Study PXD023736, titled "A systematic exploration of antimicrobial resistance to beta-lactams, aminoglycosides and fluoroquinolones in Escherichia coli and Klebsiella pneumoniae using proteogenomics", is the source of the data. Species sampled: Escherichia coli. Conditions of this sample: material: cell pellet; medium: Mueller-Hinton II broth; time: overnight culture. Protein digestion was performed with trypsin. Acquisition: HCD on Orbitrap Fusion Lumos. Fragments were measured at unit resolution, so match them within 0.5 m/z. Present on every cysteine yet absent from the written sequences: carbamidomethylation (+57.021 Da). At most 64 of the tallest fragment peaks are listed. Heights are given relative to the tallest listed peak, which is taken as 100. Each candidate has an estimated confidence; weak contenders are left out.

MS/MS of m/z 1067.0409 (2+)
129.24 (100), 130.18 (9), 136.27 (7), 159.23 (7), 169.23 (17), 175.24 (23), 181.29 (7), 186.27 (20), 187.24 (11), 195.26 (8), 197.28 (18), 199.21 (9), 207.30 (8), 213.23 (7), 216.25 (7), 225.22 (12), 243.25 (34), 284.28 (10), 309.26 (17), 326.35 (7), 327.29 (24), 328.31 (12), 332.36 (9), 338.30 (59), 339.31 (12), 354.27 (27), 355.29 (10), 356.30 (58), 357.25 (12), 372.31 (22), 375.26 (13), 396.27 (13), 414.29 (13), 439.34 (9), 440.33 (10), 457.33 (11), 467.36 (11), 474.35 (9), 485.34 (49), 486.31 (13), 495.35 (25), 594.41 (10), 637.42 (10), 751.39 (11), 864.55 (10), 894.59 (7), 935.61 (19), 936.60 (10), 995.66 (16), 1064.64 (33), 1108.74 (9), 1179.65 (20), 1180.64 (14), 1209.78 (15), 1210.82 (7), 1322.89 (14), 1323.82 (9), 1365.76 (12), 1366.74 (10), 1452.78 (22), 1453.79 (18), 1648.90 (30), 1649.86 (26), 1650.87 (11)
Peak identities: 175.24 (y1 +R); 375.26 (y3 +AE); 474.35 (y4 +V); 637.42 (y5 +Y); 864.55 (y7 +LN); 935.61 (y8 +A); 1064.64 (y9 +E); 1179.65 (y10 +D); 1365.76 (y11 +W); 1452.78 (y12 +S); 1648.90 (y14 +PV); 243.25 (b3 +GGK); 356.30 (b4 +L); 485.34 (b5 +E); 225.22 (b3-H2O); 338.30 (b4-H2O); 467.36 (b5-H2O); 457.33 (a5 or y4-NH3); 751.39 (y6 or b8-NH3); 136.27 (immonium Y); 159.23 (immonium W); 486.31 (b5 isotope); 1366.74 (y11 isotope); 1453.79 (y12 isotope); 1649.86 (y14 isotope)
Rank 1: GGKLEPVSWDEALNYVAER
Probability: 90%
Modifications: none; Intensity explained: 48%; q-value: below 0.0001; Organism: Escherichia coli; Neutral mass: 2132.067 Da